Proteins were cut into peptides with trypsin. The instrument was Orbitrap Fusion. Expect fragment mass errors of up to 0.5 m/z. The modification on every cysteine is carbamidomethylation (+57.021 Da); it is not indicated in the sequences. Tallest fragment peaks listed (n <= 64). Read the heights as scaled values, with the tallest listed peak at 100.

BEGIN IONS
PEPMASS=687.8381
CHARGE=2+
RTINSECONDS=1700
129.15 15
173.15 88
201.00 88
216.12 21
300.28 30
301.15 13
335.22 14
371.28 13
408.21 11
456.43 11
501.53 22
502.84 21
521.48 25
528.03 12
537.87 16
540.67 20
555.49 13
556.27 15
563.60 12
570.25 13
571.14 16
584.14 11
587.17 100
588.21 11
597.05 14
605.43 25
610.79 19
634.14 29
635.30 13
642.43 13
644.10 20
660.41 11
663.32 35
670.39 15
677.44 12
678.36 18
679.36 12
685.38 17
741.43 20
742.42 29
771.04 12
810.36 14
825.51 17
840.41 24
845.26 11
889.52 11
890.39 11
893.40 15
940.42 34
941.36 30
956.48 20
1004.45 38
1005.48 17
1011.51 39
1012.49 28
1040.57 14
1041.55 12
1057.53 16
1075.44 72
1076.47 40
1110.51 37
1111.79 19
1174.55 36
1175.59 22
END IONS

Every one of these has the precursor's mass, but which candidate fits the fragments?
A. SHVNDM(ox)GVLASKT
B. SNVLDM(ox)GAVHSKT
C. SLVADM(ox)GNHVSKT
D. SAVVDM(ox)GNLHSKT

SLVADM(ox)GNHVSKT (C). Totals of matched b and y ions: 3 for A, 8 for B, 17 for C and 3 for D.

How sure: 99%
Explained peaks: 335.22 (y3) | 685.38 (y6) | 742.42 (y7) | 889.52 (y8) | 1004.45 (y9) | 502.84 (y9 2+) | 1075.44 (y10) | 1174.55 (y11) | 201.00 (b2) | 300.28 (b3) | 371.28 (b4) | 1040.57 (b10) | 1110.51 (b11-NH3) | 173.15 (a2) | 1005.48 (y9 M+1) | 1041.55 (b10 M+1) | 1076.47 (y10 M+1) | 1175.59 (y11 M+1)